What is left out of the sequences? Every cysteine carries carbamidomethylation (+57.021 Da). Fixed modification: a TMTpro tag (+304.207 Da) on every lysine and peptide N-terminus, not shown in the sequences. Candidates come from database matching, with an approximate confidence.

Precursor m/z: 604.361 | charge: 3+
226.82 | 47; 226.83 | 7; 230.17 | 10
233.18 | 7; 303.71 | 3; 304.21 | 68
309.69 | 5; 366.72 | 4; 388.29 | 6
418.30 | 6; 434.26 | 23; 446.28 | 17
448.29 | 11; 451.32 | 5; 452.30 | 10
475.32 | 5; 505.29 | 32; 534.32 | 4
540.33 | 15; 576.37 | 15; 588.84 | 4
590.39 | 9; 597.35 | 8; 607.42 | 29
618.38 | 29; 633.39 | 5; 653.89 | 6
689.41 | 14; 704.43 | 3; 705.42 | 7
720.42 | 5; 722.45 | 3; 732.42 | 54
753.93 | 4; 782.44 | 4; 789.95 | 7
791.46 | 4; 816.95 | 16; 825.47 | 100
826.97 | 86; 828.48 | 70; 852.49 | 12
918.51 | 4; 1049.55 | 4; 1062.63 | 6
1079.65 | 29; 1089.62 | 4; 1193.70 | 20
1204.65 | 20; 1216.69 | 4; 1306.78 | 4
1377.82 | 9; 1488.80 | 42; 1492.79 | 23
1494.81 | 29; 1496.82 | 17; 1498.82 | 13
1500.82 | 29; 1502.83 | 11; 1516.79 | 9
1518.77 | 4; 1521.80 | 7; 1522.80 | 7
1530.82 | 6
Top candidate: EAINPLFDKR (99%)
Calculated mass: 1810.0598 Da; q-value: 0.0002; Protein: Putative chemotaxis protein CheX (cheX, Q6MM24); Protein positions: 7-16; Order not fixed by the main ion series: P5-F7, K9-R10
Fragment ions:
304.21 y2^2
434.26 b1
505.29 b2
540.33 y6^2
588.84 y7-17^2
597.35 y7^2
607.42 y2
618.38 b3
653.89 y8^2
689.41 y9^2
704.43 a4
705.42 y3-17
722.45 y3
732.42 b4
852.49 y4-17
1062.63 y6-17
1079.65 y6
1089.62 b7
1193.70 y7
1204.65 b8
1306.78 y8
1377.82 y9

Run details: Organism(s): Bdellovibrio bacteriovorus HD100. The sample: strain: HD100 and K-12 MG1655; material: cell pellet; genotype: wild type; medium: Ca/HEPES buffer. Proteolytic enzyme: trypsin. Acquired on Orbitrap Fusion Lumos.